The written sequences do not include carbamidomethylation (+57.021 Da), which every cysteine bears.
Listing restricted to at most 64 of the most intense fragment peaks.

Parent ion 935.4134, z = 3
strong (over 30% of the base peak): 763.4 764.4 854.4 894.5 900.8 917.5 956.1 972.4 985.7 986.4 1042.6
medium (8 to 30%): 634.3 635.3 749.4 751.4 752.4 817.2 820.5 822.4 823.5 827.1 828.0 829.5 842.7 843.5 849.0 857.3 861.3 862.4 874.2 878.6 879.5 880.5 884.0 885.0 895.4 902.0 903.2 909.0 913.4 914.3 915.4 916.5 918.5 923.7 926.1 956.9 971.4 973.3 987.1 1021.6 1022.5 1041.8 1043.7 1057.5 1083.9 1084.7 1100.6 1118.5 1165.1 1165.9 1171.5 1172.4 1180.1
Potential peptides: {"LLPTEDDEGSDYINANYMPGYSSPR": "90%"}
PTMs: none
Elemental formula: C121H178N30O45S
Precursor mass error: -3.5 ppm
Backbone bonds with an ion: 5 of 24
Order not fixed by the main ion series: L1-E8, G9-A15, N16-Y17, P19-Y21, S22-R25
Fragment matches: y7 (763.4), y8 +M (894.5), y10 +NY (1171.5), b8 (913.4), b17(2+) (956.1), b18(2+) +M (1021.6), b21(2+) +PGY (1180.1), y14(2+) or b15(2+) (817.2), y9 or b10 (1057.5), y7 13C (764.4)

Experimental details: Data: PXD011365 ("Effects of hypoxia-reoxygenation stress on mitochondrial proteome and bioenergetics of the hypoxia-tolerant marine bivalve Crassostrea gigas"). The sample derives from Magallana gigas. Sample details: material: gill mitochondria; extract: phosphoprotein-enriched mitochondrial proteins. Digest: trypsin. Peptides were fragmented with CID. Fragment masses are of low resolution, good to about 0.5 m/z.